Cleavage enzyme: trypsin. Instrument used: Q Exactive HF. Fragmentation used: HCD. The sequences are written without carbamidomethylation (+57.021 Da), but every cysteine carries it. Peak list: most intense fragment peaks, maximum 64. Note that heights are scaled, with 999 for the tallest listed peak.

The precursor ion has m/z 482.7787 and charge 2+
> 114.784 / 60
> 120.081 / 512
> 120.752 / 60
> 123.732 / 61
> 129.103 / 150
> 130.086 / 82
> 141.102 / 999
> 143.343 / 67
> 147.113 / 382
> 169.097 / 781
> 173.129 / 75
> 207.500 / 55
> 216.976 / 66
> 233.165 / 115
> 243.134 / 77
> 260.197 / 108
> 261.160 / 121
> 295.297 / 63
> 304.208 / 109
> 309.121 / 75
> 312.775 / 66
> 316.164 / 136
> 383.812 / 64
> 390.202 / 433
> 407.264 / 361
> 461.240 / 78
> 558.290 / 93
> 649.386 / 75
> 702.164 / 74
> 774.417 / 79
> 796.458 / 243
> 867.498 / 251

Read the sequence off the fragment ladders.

Precursor neutral mass is 963.543 Da (m/z 482.7787, charge state 2+).

y series, reading in from the C-terminus, initial value water plus a proton (19.018):
y1 147.113: +128.095 = K
y2 260.197: +113.084 = L/I
y3 407.264: +147.067 = F
y5 649.386: +242.122 = perhaps E + L/I, or K + N (order unknown)
y6 796.458: +147.072 = F
y7 867.498: +71.040 = A
Between the last y ion and the whole peptide (MH+): 97.05 = P

b ions in order from the N-terminus, measured from a proton (1.007):
b2 169.097: +168.090 = perhaps A + P (order unknown)
b3 316.164: +147.067 = F
b5 558.290: +242.126 = perhaps E + L/I, or K + N (order unknown)
Difference between MH+ less water and the last b ion: 388.25 = an unresolved gap

What the steps support is PAF(242.126 Da)FLK; they leave the rest open. Any L could be I.

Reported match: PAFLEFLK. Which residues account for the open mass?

LE weighs 242.127, for the gap of 242.126.
Whole peptide: calculated 963.543 Da, measured 963.543.

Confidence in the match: 99%
Identified fragments: {"a2": 141.102, "b2": 169.097, "immonium F": 120.081, "int. FLE": 390.202, "y1": 147.113, "y3": 407.264, "y7": 867.498, "y6": 796.458, "y1-H2O": 129.103, "b3": 316.164, "int. FL": 261.160, "int. FL-CO": 233.165, "y2": 260.197, "b5": 558.290, "y1-NH3": 130.086, "int. AFLE": 461.240, "int. LE": 243.134, "y5": 649.386}